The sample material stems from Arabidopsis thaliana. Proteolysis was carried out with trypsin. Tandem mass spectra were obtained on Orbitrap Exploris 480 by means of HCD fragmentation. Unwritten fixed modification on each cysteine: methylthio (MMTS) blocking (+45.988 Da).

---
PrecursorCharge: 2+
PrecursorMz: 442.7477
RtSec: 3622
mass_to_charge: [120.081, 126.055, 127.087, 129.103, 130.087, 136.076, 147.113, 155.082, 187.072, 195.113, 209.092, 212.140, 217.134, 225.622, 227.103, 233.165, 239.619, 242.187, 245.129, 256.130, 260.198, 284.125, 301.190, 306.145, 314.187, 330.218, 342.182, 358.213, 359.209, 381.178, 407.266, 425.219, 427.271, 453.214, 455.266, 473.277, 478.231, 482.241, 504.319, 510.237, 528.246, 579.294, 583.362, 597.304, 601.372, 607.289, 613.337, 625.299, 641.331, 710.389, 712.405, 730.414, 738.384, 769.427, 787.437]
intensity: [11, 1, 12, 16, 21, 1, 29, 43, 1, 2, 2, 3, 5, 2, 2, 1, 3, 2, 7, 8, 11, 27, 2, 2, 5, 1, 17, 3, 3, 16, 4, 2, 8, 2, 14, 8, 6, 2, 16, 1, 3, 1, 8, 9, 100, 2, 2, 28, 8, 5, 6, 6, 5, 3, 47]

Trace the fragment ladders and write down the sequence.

The precursor sits at m/z 442.7477 with charge 2+, so the neutral mass is 883.481 Da.

From a start of water plus a proton (19.018), the y ions read from the C-terminal end:
y1 147.113: +128.095 = K
y2 260.198: +113.085 = L/I
y3 407.266: +147.068 = F
y4 504.319: +97.053 = P
y5 601.372: +97.053 = P
y6 730.414: +129.042 = E
y7 787.437: +57.023 = G
End of the y ladder to MH+: 97.05 = P

The b-ion series, read from the N-terminus, with a start of 1.007 (one proton):
b2 155.082: +154.075 = a gap consistent with G + P
b3 284.125: +129.043 = E
b4 381.178: +97.053 = P
b5 478.231: +97.053 = P
b6 625.299: +147.068 = F
b7 738.384: +113.085 = L/I
Subtracting water and the last b ion from MH+: 128.09 = K

Peptide matched to the spectrum: PGEPPFIK, computed mass 883.480 Da. Caveat: nothing in these steps tells L from I.

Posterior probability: 99%
Peak annotations: 120.081 [F immonium], 127.087 [a2], 129.103 [y1-H2O], 130.087 [y1-NH3], 147.113 [y1], 155.082 [b2], 187.072 [int. GE], 195.113 [int. PP], 209.092 [int. EP-H2O], 217.134 [int. PF-CO], 227.103 [int. EP], 242.187 [y2-H2O], 245.129 [int. PF], 256.130 [a3], 260.198 [y2], 284.125 [b3], 301.190 [y5++], 342.182 [int. PPF], 358.213 [int. PFI], 381.178 [b4], 407.266 [y3], 455.266 [int. PPFI], 478.231 [b5], 504.319 [y4], 597.304 [a6], 601.372 [y5], 607.289 [b6-H2O], 625.299 [b6], 710.389 [a7], 712.405 [y6-H2O], 730.414 [y6], 738.384 [b7], 769.427 [y7-H2O], 787.437 [y7]